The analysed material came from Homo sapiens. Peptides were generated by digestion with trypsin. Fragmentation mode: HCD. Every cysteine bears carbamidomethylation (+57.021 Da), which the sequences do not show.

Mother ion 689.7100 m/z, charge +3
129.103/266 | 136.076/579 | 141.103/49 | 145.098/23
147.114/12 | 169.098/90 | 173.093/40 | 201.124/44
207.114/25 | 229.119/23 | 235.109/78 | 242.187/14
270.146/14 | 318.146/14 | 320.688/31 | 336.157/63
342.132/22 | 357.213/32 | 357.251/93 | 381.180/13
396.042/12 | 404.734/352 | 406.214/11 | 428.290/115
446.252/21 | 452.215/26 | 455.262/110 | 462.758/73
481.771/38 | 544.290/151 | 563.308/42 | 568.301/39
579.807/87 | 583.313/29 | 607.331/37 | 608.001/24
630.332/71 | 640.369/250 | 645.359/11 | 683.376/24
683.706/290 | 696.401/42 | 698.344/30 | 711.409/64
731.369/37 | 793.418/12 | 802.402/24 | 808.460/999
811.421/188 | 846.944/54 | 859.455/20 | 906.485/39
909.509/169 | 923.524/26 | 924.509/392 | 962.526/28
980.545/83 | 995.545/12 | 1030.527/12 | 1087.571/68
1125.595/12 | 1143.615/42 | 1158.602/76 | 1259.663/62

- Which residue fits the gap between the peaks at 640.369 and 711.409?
  Peak-to-peak difference 71.040; matches alanine (A), residue mass 71.037.

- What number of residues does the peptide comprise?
  Peptide length = 19 residues.

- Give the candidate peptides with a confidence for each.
  DLKPEN[+0.9840]LLYATPAPDAPLK
Match probability: 99%

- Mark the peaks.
  808.46 [y8] | 136.08 [Y immonium] | 924.51 [b8] | 404.73 [y8^2] | 683.71 [parent-H2O^3] | 129.10 [y1-H2O] | 640.37 [y6] | 811.42 [b7] | 909.51 [y9] | 544.29 [b9^2] | 428.29 [y4] | 455.26 [y9^2] | 357.25 [y3] | 169.10 [internal PA] | 579.81 [b10^2] | 980.55 [y10] | 235.11 [internal YA] | 1158.60 [b10] | 462.76 [b8^2] | 630.33 [b11^2] | 1087.57 [b9] | 711.41 [y7] | 336.16 [internal YAT] | 1259.66 [b11] | 141.10 [internal PA-CO] | 201.12 [a2] | 1143.62 [y11] | 563.31 [y11-H2O^2] | 173.09 [internal AT] | 906.49 [b8-H2O] | 568.30 [internal PEN[+0.9840]LL] | 481.77 [y10-H2O^2] | 731.37 [internal PEN[+0.9840]LLY] | 357.21 [b3] | 320.69 [y6^2] | 698.34 [b6] | 583.31 [b5] | 962.53 [y10-H2O] | 452.22 [internal PAPDA] | 207.11 [internal YA-CO] | 229.12 [b2] | 145.10 [internal AT-CO] | 342.13 [internal PEN[+0.9840]] | 446.25 [y9-H2O^2] | 270.15 [internal ATP] | 242.19 [y2-H2O] | 318.15 [internal YAT-H2O] | 381.18 [internal PAPD] | 147.11 [y1] | 1125.60 [y11-H2O] | 793.42 [b7-H2O] | 406.21 [b7^2]

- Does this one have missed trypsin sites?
  It has none.

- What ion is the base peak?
  m/z 808.460: y8, the last 8 residues (PAPDAPLK), charge 1+.

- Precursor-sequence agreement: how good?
  theoretical_mz=689.7051; error=+7.1 ppm.